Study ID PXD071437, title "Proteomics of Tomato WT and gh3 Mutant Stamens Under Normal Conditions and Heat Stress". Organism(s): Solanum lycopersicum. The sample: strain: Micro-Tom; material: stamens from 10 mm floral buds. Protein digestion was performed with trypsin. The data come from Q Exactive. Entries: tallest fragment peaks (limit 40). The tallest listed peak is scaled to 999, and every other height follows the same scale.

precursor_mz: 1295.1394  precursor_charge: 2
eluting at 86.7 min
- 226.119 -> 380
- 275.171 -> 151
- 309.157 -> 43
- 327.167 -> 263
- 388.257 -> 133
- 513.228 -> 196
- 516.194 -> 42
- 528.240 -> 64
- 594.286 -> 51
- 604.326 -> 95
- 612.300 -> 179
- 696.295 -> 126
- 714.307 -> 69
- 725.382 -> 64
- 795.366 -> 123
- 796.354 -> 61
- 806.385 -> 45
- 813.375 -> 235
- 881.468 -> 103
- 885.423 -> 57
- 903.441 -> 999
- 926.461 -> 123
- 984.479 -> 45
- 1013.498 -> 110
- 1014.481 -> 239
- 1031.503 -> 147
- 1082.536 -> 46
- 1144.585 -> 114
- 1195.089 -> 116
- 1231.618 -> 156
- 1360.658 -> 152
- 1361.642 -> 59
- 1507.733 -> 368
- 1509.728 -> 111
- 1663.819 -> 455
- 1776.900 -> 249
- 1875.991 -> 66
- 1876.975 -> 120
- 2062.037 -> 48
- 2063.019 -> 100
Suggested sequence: SNPQTGEVIGVFESIQPSDTDLGAK
Estimated confidence: 99%
Precursor error: +1.4 ppm
Cleavages seen: 14 of 24
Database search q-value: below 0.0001
Order not fixed by the main ion series: S1-T5, G6-E7, G10-V11, S18-D19, T20-D21, G23-K25
Annotation: 275.171 = y3, 388.257 = y4, 604.326 = y6, 806.385 = y8, 903.441 = y9, 1031.503 = y10, 1144.585 = y11, 1231.618 = y12, 1360.658 = y13, 1507.733 = y14, 1663.819 = y16, 1776.900 = y17, 1875.991 = y18, 2062.037 = y20, 528.240 = b5, 714.307 = b7, 813.375 = b8, 926.461 = b9, 1082.536 = b11, 885.423 = y9-H2O, 1013.498 = y10-H2O, 1014.481 = y10-NH3, 696.295 = b7-H2O, 795.366 = b8-H2O, 796.354 = b8-NH3, 226.119 = PQ internal, 309.157 = PQT-H2O internal, 327.167 = PQT internal, 513.228 = PQTGE internal, 516.194 = PSDTD internal, 612.300 = PQTGEV internal